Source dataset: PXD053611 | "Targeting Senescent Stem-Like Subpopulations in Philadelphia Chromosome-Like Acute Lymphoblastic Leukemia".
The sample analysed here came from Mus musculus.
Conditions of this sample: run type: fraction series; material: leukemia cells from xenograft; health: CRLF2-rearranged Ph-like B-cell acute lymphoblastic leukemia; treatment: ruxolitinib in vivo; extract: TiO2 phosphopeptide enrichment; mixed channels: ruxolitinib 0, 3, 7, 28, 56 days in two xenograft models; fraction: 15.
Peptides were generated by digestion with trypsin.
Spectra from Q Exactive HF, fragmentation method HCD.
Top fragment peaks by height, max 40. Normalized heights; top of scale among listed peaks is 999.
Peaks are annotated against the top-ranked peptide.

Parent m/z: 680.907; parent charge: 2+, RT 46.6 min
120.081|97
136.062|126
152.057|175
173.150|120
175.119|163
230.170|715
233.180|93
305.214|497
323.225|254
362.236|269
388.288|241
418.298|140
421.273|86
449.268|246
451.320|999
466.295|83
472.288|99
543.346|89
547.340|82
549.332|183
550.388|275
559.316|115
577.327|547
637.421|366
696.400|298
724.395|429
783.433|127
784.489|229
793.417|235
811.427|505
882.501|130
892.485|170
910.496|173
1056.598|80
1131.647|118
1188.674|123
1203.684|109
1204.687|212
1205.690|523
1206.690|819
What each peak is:
* 120.081 = Imm-F
* 305.214 = intact tag
* 362.236 = b1
* 421.273 = a2
* 449.268 = b2
* 451.320 = y1
* 549.332 = a3
* 550.388 = y2
* 559.316 = b3-H2O
* 577.327 = b3
* 637.421 = y3
* 696.400 = a4
* 724.395 = b4
* 783.433 = a5
* 784.489 = y4
* 793.417 = b5-H2O
* 811.427 = b5
* 882.501 = a6
* 892.485 = b6-H2O
* 910.496 = b6
What it could be:
1) (tmtpro)-GSQFSVK(tmtpro) (confidence 0.99)
Calculated mass: 1359.8007 Da; Share of listed intensity explained: 58%; Source protein: Ly6g6f protein (Ly6g6f, B2RXM6)